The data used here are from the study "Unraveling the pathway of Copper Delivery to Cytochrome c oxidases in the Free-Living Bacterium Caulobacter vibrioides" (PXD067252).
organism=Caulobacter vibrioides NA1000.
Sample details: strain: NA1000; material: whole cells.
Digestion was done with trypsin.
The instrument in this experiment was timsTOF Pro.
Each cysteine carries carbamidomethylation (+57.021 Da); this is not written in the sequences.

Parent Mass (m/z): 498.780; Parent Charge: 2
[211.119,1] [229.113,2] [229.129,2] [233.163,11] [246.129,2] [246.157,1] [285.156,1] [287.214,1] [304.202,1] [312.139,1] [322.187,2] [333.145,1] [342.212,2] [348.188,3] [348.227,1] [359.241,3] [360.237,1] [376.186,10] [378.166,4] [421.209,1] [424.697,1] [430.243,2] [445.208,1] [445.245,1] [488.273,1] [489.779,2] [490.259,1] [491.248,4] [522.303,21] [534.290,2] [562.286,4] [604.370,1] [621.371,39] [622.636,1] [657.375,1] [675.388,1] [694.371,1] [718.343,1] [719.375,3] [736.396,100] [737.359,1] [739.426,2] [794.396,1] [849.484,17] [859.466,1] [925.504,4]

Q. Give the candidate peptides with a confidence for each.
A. FIDVYLAR (0.99)

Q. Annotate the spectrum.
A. y2-NH3 229.129, a2 233.163, y2 246.157, y3-NH3 342.212, a3 348.188, y3 359.241, b3 376.186, int. DVY 378.166, p-H2O(2+) 489.779, p-NH3(2+) 490.259, int. IDVY 491.248, y4 522.303, y5 621.371, y6-NH3 719.375, y6 736.396, y7 849.484

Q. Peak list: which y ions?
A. y2, y3, y4, y5, y6 and y7.

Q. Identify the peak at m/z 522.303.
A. The annotation at m/z 522.303 is y4, which stands for the last 4 residues (YLAR), charge 1+.

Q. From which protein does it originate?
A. Phosphoglycolate phosphatase (gph, Q9A5Z2), residues 83 to 90.

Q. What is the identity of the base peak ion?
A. m/z 736.396, ion y6, the last 6 residues (DVYLAR), charge 1+.